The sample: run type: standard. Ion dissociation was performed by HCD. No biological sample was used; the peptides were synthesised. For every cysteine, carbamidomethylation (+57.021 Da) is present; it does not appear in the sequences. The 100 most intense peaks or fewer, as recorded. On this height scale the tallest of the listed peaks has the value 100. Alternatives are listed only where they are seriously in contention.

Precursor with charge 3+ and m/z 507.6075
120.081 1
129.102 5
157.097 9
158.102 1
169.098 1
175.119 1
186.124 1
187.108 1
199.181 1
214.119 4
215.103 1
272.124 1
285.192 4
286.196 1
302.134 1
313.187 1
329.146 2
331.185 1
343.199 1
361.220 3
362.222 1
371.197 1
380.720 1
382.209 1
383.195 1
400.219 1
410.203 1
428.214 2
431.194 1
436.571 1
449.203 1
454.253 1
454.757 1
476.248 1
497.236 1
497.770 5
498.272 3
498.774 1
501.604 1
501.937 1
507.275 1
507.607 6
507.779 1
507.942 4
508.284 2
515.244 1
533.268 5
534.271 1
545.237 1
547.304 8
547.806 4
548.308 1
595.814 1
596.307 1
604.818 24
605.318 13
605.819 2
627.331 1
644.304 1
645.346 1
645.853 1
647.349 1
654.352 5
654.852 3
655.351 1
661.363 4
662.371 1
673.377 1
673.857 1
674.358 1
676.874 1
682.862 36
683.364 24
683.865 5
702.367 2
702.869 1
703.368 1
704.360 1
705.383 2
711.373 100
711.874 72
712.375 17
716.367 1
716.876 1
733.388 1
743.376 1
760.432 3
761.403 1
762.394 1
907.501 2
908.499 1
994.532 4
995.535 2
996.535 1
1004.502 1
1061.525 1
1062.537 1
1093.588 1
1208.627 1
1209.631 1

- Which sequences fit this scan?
  VGGVDVSFVKGDSVR (very high)

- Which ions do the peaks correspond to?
  imm(F)	120.081
a2	129.102
b2	157.097
b2 13C	158.102
VS-H2O internal	169.098
y1	175.119
a3	186.124
VS internal	187.108
b3	214.119
VD internal	215.103
GVD internal	272.124
a4	285.192
a4 13C	286.196
DVS internal	302.134
b4	313.187
GGVD internal	329.146
y6^2+	331.185
y3	361.220
y3 13C	362.222
y7^2+	380.720
a5	400.219
b5-H2O	410.203
b5	428.214
y12^3+	436.571
DVSF internal	449.203
y8^2+	454.253
y8^2+ 13C	454.757
y4	476.248
y9^2+	497.770
y9^2+ 13C	498.272
y9^2+ 13C2	498.774
precursor-H2O^3+	501.604
precursor-H2O^3+ 13C	501.937
precursor^3+	507.607
precursor^3+ 13C	507.942
y5	533.268
y5 13C	534.271
y10^2+	547.304
y10^2+ 13C	547.806
y10^2+ 13C2	548.308
y11-H2O^2+	595.814
b7-H2O	596.307
y11^2+	604.818
y11^2+ 13C	605.318
y11^2+ 13C2	605.819
y12-H2O^2+	645.346
y12-H2O^2+ 13C	645.853
y12^2+	654.352
y12^2+ 13C	654.852
y12^2+ 13C2	655.351
y6	661.363
y6 13C	662.371
b14^2+	673.857
b14^2+ 13C	674.358
y13^2+	682.862
y13^2+ 13C	683.364
y13^2+ 13C2	683.865
y14-H2O^2+	702.367
y14-H2O^2+ 13C	702.869
y14-H2O^2+ 13C2	703.368
y14^2+	711.373
y14^2+ 13C	711.874
y14^2+ 13C2	712.375
b8-H2O	743.376
y7	760.432
y8	907.501
y8 13C	908.499
y9	994.532
y9 13C	995.535
y9 13C2	996.535
y11	1208.627
y11 13C	1209.631